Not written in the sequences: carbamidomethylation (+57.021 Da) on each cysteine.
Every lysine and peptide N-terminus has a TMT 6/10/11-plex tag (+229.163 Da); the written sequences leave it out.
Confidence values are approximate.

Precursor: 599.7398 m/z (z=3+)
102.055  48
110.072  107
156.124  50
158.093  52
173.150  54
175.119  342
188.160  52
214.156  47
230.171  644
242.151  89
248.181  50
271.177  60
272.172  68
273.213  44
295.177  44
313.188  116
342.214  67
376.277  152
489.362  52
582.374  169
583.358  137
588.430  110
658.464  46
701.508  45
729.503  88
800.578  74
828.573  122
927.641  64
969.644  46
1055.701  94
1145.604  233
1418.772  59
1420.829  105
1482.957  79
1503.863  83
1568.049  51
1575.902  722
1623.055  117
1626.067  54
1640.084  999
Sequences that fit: {"AKAVVQLKPR": "firm, 99%"}
Mods: only the fixed ones
Molecular formula: C74[13C]12H152N19[15N]3O18
Precursor error: +0.4 ppm
Share of listed intensity explained: 31%
From protein: Plectin (PLEC, Q15149)
Residues: 925-934
Species: Homo sapiens
Precursor neutral mass: 1796.198 Da
Residues the ladder does not order: A1-K2, L7-K8
Identified fragments:
| m/z | ion |
|---|---|
| 175.119 | y_1 |
| 272.172 | y_2 |
| 969.644 | y_6 |
| 658.464 | b_2 |
| 729.503 | b_3 |
| 828.573 | b_4 |
| 927.641 | b_5 |
| 1055.701 | b_6 |
| 158.093 | y_1-NH3 |
| 273.213 | a_1 |
| 701.508 | a_3 |
| 800.578 | a_4 |
| 230.171 | tag ion |

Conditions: Taxon: Homo sapiens. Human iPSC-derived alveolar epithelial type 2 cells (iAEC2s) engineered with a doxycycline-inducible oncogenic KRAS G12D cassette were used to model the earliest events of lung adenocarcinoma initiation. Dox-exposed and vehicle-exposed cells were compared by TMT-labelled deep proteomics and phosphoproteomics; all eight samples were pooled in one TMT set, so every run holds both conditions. Digestion protease: trypsin. The instrument used was Q Exactive HF-X. Peaks come from MaxQuant's processed lists, in which most multiply charged fragments are given as 1+.